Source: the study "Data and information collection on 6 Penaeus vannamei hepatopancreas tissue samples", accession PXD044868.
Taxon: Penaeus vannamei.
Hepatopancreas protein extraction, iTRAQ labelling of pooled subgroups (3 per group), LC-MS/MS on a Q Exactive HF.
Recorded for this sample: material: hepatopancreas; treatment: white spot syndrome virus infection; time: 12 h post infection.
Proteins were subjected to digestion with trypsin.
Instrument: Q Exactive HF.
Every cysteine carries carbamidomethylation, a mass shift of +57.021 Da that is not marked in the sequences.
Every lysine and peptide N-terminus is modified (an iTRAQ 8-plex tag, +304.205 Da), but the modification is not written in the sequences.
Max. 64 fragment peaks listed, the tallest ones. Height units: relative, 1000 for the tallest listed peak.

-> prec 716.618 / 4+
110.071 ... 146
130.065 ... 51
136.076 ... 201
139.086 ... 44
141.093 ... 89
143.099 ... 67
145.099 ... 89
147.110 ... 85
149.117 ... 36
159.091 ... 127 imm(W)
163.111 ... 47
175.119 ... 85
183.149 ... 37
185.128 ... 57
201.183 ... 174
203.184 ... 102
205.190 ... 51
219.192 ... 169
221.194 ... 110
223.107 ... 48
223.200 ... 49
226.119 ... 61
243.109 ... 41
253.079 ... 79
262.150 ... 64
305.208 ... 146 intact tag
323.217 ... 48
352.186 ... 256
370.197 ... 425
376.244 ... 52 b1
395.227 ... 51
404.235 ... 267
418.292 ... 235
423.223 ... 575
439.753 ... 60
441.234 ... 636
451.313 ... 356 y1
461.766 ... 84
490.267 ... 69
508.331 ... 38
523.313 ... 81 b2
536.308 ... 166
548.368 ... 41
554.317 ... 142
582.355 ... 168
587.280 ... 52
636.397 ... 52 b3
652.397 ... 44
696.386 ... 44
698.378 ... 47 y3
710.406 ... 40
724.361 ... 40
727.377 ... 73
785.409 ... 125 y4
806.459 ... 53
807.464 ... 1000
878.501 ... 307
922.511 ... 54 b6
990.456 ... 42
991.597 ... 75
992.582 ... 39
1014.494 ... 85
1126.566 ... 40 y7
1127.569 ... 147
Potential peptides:
#1 AFLTNAGSGWEADINQVSSCK (90%)
Mods: only the fixed ones
Cleavages seen: 8 of 20
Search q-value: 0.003
Precursor neutral mass: 2862.443 Da